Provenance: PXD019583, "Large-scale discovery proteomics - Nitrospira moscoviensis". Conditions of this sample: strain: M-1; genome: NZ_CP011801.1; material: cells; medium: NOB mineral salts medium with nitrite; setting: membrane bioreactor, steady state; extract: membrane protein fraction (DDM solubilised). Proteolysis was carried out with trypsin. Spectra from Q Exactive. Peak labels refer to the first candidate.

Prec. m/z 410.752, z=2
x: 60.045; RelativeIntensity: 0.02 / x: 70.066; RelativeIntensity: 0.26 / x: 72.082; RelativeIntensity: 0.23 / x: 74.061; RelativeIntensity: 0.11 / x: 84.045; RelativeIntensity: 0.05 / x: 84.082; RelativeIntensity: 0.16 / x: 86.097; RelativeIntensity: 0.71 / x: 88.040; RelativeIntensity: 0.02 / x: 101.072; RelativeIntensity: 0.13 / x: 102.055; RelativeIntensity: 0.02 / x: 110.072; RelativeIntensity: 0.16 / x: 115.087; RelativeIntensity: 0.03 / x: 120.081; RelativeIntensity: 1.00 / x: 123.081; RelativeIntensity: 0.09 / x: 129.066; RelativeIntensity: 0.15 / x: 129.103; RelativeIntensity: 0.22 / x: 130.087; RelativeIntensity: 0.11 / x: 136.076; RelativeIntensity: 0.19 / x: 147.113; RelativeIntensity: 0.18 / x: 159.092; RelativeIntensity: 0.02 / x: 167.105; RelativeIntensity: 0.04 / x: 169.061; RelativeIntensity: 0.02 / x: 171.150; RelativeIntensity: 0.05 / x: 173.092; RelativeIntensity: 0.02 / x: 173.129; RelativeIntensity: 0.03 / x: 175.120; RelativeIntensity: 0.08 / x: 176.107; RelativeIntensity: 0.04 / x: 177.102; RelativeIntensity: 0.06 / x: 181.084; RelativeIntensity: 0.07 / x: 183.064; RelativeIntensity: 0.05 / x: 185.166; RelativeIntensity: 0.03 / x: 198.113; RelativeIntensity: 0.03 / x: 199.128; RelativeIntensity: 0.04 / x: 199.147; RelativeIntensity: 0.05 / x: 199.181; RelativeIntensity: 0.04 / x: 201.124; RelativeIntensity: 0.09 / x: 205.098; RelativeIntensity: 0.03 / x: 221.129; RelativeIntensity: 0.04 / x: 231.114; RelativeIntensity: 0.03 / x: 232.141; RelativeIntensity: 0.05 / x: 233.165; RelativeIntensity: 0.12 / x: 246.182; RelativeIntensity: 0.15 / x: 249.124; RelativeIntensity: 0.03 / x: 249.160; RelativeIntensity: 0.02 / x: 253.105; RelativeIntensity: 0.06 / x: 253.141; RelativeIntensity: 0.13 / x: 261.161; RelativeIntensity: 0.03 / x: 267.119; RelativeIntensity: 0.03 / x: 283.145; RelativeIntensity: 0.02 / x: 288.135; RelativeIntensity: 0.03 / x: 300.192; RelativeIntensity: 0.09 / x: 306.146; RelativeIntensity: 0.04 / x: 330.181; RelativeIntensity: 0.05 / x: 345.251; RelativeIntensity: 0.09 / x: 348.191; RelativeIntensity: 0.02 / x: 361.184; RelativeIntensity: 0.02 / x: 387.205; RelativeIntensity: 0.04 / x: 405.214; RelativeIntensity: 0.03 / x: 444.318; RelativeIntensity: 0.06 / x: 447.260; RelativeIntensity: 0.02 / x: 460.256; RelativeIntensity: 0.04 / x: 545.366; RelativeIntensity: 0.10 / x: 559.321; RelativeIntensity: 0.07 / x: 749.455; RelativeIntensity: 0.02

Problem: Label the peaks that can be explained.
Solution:
147.113 → y1
246.182 → y2
345.251 → y3
444.318 → y4
545.366 → y5
749.455 → y7
129.066 → b2
129.103 → y1-H2O
130.087 → y1-NH3
101.072 → a2
288.135 → int GFT-H2O
300.192 → int TVV
306.146 → int GFT
330.181 → int FTV-H2O
348.191 → int FTV
405.214 → int GFTV
447.260 → int FTVV
72.082 → imm. V
74.061 → imm. T
84.082 → imm. K-NH3
120.081 → imm. F

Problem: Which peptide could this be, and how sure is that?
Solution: AGFTVVVK (0.99)

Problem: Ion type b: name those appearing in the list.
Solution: b2.

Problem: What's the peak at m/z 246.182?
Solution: The ion observed at m/z 246.182 is y2. It represents the last 2 residues (VK), charge 1+.

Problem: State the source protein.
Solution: D-3-phosphoglycerate dehydrogenase (serA, A0A0K2GHQ9), residues 24 to 31.